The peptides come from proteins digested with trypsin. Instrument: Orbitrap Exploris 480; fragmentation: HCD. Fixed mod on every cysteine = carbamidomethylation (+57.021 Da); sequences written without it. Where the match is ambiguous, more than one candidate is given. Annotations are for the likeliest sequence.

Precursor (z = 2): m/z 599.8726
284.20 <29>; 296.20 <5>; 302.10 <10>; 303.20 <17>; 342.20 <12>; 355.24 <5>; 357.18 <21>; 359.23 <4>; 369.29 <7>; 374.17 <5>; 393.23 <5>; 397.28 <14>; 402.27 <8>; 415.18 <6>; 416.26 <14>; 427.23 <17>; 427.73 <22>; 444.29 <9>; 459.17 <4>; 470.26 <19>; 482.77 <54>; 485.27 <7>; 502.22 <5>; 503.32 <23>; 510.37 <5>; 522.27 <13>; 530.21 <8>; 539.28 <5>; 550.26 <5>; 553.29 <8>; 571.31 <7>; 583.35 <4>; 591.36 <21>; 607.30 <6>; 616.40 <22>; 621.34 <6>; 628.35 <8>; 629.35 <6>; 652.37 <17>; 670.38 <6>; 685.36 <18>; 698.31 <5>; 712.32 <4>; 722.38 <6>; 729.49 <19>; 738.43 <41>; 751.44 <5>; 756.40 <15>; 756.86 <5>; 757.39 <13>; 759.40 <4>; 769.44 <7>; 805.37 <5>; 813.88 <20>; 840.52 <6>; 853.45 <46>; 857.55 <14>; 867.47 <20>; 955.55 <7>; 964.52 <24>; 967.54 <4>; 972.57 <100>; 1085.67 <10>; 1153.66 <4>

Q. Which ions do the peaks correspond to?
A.
303.20  y3+ +VKG
402.27  y4+ +V
503.32  y5+ +T
616.40  y6+ +L
729.49  y7+ +L
857.55  y8+ +Q
972.57  y9+ +D
1085.67  y10+ +I
342.20  b3+ +LID
470.26  b4+ +Q
840.52  y8-NH3+
955.55  y9-NH3+
591.36  parent-NH3++
355.24  int. QLL
357.18  int. IDQ

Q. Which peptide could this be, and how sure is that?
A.
1) LIDQLLTVVKG (prob. 99%)
Likely interfering peptide: DIDDAISVLPAGPDGALR (3+, m/z 598.98): y4+ 416.26, b4+ 459.17, b5+ 530.21, y7+ 685.36, y8+ 756.40, y9+ 853.45